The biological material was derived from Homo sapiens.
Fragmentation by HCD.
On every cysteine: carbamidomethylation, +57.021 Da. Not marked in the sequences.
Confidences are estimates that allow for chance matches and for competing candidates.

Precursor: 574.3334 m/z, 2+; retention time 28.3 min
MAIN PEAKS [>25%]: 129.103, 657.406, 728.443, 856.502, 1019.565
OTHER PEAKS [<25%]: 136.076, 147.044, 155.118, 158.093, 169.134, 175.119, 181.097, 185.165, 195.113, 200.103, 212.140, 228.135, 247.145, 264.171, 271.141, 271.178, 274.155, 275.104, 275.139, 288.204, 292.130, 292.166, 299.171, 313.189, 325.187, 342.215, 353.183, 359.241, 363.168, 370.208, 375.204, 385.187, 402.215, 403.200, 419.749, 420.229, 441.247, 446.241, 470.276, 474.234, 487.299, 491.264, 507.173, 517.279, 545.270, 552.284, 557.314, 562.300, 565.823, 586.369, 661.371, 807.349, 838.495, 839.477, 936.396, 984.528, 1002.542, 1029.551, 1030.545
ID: KYQAAVQALR
Confidence: 0.99
Calculated monoisotopic mass: 1146.6509 Da | Matched intensity: 74% | Cleavages seen: 9 of 9 | Protein: Serine hydroxymethyltransferase, cytosolic (SHMT1, P34896) | Organism: Homo sapiens | Residues whose order the peaks leave open: none
Interpreted peaks:
Imm-Y 136.08
y1-17 158.09
y1 175.12
int QA 200.10
int VQ 228.14
a2 264.17
int QAA 271.14
y2-17 271.18
b2-18 274.16
b2-17 275.14
y2 288.20
int YQ 292.13
b2 292.17
int AVQ 299.17
int QAL 313.19
y3-17 342.22
y3 359.24
int YQA 363.17
int QAAV 370.21
b3-18 402.22
b3-17 403.20
b3 420.23
y4-17 470.28
b4-17 474.23
y4 487.30
b4 491.26
b5-17 545.27
b5 562.30
precursor-17(2+) 565.82
y5 586.37
y6 657.41
b6 661.37
y7 728.44
y8-17 839.48
y8 856.50
y9-17 1002.54
y9 1019.57